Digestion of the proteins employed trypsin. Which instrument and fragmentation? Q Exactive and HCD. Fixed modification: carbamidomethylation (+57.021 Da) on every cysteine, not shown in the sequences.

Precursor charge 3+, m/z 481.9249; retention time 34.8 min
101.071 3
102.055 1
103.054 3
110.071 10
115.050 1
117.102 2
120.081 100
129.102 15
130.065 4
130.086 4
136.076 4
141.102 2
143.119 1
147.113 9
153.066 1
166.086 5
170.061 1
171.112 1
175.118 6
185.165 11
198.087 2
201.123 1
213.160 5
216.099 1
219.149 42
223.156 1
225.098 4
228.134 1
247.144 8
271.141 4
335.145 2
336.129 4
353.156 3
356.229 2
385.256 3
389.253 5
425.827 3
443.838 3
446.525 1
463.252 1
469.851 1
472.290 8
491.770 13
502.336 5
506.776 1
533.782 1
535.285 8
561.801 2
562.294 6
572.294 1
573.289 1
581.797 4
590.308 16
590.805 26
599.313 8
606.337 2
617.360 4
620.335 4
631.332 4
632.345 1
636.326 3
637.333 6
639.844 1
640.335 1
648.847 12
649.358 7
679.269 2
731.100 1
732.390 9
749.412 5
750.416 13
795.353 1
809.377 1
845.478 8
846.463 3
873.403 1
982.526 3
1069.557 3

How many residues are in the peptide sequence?
The peptide is 11 residues long.

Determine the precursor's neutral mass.
Subtract 1.00728 from the m/z and multiply the result by 3: 1442.753 Da.

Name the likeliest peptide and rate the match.
FVQSHLDDLK(gg)K
P(correct): 99%
Other possibilities: none close

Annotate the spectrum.
y1 147.11; y2 389.25; y3 502.34; y4 617.36; y5 732.39; y6 845.48; y7 982.53; y7 2+ 491.77; y8 1069.56; y8 2+ 535.29; y9 2+ 599.31; y10 2+ 648.85; b2 247.14; y1-H2O 129.10; y1-NH3 130.09; y9-H2O 2+ 590.31; y9-NH3 2+ 590.81; y10-H2O 2+ 639.84; b10-H2O 2+ 640.34; a2 219.15; internal QS-H2O 198.09; internal QS 216.10; internal SH 225.10; internal VQ 228.13; internal QSH-H2O 335.15; internal QSH 353.16; internal LK(gg) 356.23; imm. Q 101.07; imm. H 110.07; imm. F 120.08

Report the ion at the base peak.
Ion imm. F is the peak at m/z 120.081: the immonium ion of phenylalanine.